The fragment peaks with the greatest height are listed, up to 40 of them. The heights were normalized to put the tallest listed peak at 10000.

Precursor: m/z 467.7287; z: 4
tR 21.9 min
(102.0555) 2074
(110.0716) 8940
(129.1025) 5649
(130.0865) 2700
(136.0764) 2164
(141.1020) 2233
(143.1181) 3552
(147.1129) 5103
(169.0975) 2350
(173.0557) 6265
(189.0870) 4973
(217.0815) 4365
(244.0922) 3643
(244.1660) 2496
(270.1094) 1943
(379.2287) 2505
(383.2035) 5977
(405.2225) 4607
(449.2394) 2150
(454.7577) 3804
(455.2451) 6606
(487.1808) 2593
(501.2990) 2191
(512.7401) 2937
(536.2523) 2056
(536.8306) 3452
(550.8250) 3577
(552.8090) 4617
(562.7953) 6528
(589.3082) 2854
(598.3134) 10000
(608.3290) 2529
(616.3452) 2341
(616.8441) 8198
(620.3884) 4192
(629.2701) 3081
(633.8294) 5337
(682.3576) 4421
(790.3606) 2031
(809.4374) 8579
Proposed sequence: DGASSSPAASEVPSRGQHK
P(correct): 0.99
Close rivals: n/a
Modified residues: none; Formula: C75H122N26O30; Matched intensity: 64%; Bonds covered: 9 of 18; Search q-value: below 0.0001; Species: Mus musculus
What each peak is: 102.0555 imm. E, 110.0716 imm. H, 129.1025 y1-18, 130.0865 y1-17, 141.1020 int. PA-28, 147.1129 y1, 169.0975 int. PA, 173.0557 b2, 189.0870 int. SE-28, 217.0815 int. SE, 244.0922 b3, 405.2225 y7^2+, 454.7577 y8^2+, 455.2451 y13^3+, 487.1808 b6-18, 562.7953 y10^2+, 589.3082 y11-18^2+, 598.3134 y11^2+, 608.3290 y5-17, 633.8294 y12^2+, 682.3576 y13^2+, 809.4374 y7

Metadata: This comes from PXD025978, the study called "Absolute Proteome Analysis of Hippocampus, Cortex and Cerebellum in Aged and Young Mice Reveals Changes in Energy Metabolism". The sample derives from Mus musculus. The proteins were cleaved with trypsin. Setup: Q Exactive HF, HCD.